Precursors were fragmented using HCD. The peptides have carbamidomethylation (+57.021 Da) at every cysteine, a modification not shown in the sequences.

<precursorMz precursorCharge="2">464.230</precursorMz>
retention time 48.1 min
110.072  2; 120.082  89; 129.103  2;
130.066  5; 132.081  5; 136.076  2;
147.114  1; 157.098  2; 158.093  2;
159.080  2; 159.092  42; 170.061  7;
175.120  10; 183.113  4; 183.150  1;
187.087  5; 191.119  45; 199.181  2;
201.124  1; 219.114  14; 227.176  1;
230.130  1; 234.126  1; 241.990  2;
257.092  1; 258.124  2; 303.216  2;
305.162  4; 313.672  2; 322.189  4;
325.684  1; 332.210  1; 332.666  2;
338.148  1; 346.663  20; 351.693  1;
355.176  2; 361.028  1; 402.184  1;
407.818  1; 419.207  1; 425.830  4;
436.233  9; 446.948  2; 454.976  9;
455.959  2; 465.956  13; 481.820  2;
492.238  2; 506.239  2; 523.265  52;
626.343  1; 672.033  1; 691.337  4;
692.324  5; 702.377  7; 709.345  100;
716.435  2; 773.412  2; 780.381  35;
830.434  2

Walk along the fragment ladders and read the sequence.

The precursor's neutral mass is 926.445 Da, given m/z 464.230 and charge 2+.

For the y series, read from the C-terminus and start from water plus a proton (19.018):
y1 175.120: +156.102 = R
y2 322.189: +147.069 = F
y3 436.233: +114.044 = N
y4 523.265: +87.032 = S
y5 709.345: +186.080 = W
y6 780.381: +71.036 = A
Difference between MH+ and the last y ion: 147.07 = F

Answer: the peptide is FAWSNFR, with calculated mass 926.440 Da.

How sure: 99%
Fragment ions: y1 175.120, y2 322.189, y3 436.233, y4 523.265, y5 709.345, y5^2 355.176, y6 780.381, b2 219.114, y1-17 158.093, y2-17 305.162, y3-17 419.207, y4-17 506.239, y5-18 691.337, y5-17 692.324, y5-17^2 346.663, a2 191.119, internal AW-28 230.130, internal AW 258.124, imm F 120.082, imm W 159.092